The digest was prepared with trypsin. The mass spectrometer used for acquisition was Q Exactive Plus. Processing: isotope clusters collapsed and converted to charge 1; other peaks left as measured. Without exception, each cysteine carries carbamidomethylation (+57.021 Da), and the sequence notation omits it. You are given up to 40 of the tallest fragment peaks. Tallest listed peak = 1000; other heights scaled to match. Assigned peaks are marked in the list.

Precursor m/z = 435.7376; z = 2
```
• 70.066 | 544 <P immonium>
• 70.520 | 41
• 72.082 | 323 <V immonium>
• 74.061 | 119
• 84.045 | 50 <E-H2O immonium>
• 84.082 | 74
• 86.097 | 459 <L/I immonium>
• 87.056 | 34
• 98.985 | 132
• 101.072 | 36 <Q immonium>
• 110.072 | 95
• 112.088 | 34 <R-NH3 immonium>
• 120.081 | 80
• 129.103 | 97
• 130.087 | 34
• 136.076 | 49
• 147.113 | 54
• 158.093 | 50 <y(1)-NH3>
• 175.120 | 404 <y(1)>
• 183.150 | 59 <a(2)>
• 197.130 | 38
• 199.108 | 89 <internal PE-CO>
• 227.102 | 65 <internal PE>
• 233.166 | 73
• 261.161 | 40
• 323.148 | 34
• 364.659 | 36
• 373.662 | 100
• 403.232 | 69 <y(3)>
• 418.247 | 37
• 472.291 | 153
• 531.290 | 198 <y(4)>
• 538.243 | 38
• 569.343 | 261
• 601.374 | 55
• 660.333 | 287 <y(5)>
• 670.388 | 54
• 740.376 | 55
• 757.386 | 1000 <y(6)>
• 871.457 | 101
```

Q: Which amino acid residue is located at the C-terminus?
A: The residue is arginine (R).

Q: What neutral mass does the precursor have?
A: 869.461 Da, from (m/z − 1.00728) × 2.

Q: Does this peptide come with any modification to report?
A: Nope.

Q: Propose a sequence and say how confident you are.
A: LPEQVER
Confidence in the match: 0.98
Competing matches: n/a

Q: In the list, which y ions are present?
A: y1, y3, y4, y5 and y6.

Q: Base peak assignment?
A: m/z 757.386 = y(6); the last 6 residues (PEQVER), charge 1+.

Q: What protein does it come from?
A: UDP-N-acetylmuramoylalanine--D-glutamate ligase (murD, A0A330G7Z7), residues 47 to 53 (other genes whose proteins hold it: 1).

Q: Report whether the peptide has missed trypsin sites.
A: Missed cleavages: none.